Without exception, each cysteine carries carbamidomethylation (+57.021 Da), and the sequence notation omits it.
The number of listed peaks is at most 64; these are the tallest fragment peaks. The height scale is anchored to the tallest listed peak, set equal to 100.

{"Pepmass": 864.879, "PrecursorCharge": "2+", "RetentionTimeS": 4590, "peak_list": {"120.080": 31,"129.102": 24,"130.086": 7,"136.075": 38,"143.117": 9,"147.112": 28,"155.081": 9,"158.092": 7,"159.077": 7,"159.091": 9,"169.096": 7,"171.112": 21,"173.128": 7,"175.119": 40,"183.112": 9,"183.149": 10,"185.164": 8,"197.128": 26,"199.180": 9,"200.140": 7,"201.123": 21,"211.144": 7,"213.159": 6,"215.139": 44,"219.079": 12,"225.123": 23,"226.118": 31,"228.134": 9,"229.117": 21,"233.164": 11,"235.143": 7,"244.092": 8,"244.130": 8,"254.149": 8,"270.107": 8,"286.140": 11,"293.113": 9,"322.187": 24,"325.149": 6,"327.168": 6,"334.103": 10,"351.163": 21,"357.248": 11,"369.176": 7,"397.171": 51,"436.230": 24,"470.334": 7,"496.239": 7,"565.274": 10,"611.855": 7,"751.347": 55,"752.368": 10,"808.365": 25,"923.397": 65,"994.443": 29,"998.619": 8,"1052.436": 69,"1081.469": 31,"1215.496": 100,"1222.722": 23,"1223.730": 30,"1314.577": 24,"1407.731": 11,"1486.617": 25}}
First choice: ELGDVYEGDWEGGFR
Posterior probability: 0.99
Other contenders: none in contention
Mods: none
Chemical formula: C77H105N19O27
Calculated mass: 1727.7427 Da
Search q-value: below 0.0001
Order not shown by the fragments: E1-L2, G3-D4, G8-D9
Assigned peaks: 120.080 (Imm-F), 136.075 (Imm-Y), 143.117 (int. LG-CO), 158.092 (y1-NH3), 159.091 (Imm-W), 171.112 (int. LG), 175.119 (y1), 215.139 (a2), 225.123 (b2-H2O), 244.092 (int. EGG), 286.140 (int. LGD), 293.113 (int. YE), 322.187 (y2), 397.171 (b4-H2O), 436.230 (y4), 496.239 (b5-H2O), 565.274 (y5), 751.347 (y6), 923.397 (y8), 1052.436 (y9), 1215.496 (y10), 1314.577 (y11), 1486.617 (y13)

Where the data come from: Organism(s): Phaeocystis antarctica. Proteins were digested with trypsin. Source instrument: Q Exactive.